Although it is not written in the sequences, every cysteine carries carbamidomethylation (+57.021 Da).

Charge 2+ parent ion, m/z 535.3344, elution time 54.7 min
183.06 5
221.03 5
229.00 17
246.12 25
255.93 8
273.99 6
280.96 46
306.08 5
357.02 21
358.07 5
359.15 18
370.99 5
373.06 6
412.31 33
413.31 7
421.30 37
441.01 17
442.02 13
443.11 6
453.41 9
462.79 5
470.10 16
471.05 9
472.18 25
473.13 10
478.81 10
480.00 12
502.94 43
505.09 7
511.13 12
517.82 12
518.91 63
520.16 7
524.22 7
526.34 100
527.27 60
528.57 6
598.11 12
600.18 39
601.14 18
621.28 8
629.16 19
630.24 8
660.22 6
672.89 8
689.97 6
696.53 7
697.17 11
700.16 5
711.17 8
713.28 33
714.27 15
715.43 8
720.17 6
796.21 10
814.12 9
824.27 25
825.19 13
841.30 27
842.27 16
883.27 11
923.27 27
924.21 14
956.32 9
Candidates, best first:
1. LDQLQLLVK - 99%
Monoisotopic mass: 1068.6543 Da
Mass error: -0.0 ppm
Matched intensity: 50%
Cleavages seen: 8 of 8
Order not fixed by the main ion series: none
Fragment ions: {"precursor-H2O++": 526.34, "y5+": 600.18, "y7++": 421.30, "y6+": 713.28, "b8+": 923.27, "y7+": 841.30, "b7+": 824.27, "y4+": 472.18, "y2+": 246.12, "b3+": 357.02, "y5+ M+1": 601.14, "y3+": 359.15, "b2+": 229.00, "b4+": 470.10, "y7+ M+1": 842.27, "y6+ M+1": 714.27, "b8+ M+1": 924.21, "b7+ M+1": 825.19, "b5+": 598.11, "y8++": 478.81, "y4+ M+1": 473.13, "y8+": 956.32, "b6+": 711.17, "b3+ M+1": 358.07}

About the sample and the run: Protease: trypsin. Fragment ions were generated by CID. Fragment m/z values are accurate only to about 0.5.